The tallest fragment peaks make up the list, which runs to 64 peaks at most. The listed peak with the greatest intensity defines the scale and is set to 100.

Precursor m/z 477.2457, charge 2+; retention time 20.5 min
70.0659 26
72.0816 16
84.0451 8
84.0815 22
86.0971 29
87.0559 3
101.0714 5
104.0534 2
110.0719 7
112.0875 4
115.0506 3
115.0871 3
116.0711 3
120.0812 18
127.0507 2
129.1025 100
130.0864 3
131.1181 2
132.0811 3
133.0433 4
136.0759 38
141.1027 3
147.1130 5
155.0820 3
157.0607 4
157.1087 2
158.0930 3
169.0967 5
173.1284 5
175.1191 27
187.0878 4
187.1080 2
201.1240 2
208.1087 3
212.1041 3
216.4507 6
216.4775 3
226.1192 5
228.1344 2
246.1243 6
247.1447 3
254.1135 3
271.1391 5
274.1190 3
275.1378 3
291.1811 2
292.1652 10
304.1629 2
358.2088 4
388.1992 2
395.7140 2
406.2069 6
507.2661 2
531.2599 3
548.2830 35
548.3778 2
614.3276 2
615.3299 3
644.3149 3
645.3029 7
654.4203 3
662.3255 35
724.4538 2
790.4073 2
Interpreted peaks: 175.1191 (y1), 304.1629 (y2), 548.2830 (y4), 662.3255 (y5), 395.7140 (y6++), 292.1652 (b2), 406.2069 (b3), 157.1087 (y1-H2O), 158.0930 (y1-NH3), 531.2599 (y4-NH3), 644.3149 (y5-H2O), 645.3029 (y5-NH3), 275.1378 (b2-NH3), 388.1992 (b3-H2O), 212.1041 (internal NP), 70.0659 (Imm-P), 84.0451 (Imm-E-H2O), 84.0815 (Imm-K-NH3), 87.0559 (Imm-N), 112.0875 (Imm-R-NH3), 120.0812 (Imm-F), 136.0759 (Imm-Y)
Leading candidate: YKNPFER
Reliability: high
Modifications: none
Molecular formula: C44H64N12O12
Error: +0.2 ppm
Intensity explained: 49%
From protein: DnaJ subfamily A (EmuJ_000101800, A0A087VYQ3)
Stretches of unproven order: P4-F5

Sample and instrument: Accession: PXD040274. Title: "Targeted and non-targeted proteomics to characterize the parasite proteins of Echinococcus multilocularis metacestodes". The material is from Echinococcus multilocularis. Conditions of this sample: material: metacestode vesicle tissue; method: nanoLC C18, Q Exactive, data-dependent label-free. Digestion was done with trypsin. Fragmentation = HCD.